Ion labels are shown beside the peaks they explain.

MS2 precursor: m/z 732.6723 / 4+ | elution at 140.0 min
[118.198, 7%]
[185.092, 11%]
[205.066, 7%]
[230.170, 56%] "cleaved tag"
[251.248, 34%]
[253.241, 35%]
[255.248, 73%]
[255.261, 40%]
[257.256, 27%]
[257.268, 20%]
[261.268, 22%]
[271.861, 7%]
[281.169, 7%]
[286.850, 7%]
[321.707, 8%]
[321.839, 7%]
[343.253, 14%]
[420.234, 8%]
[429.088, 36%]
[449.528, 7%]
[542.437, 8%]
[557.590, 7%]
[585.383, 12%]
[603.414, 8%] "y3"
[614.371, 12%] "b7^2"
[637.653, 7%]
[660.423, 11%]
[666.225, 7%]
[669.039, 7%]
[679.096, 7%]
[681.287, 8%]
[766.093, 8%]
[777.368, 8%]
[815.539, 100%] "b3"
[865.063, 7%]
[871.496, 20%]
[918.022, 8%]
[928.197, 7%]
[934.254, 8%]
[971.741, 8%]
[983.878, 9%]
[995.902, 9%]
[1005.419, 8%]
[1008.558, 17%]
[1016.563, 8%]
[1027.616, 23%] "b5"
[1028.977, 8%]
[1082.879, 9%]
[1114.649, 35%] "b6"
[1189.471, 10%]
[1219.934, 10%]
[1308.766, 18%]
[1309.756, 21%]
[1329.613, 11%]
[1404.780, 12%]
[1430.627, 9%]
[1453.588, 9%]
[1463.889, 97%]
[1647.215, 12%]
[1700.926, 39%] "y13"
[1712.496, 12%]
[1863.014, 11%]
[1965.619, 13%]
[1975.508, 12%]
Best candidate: (+229.16)-K(+229.16)LDPDSIPSITQVIEDDK(+229.16)AR
Est. probability: 90%
Modified residues: a TMT 6/10/11-plex tag on the N-terminus, a TMT 6/10/11-plex tag on K1 and a TMT 6/10/11-plex tag on K18 | Calculated monoisotopic mass: 2926.6584 Da | Precursor mass error: +0.6 ppm | Matched intensity: 24% | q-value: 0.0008 | Organism: Cyprinodon variegatus | Neutral mass: 2926.660 Da | Residues the ladder does not order: K1-D3, P4-D5, P8-D17, K18-R20

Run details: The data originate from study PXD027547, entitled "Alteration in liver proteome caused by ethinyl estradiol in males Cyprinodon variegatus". The sample was obtained from Cyprinodon variegatus. Conditions of this sample: run type: fraction series; material: liver; sex: male; TMT mix: 5 ethinyl estradiol 100 ng/L pools and 5 solvent control (DMSO) pools; time: 7 days exposure. Digestion protease: trypsin. Mass spectrometer: LTQ Orbitrap Elite.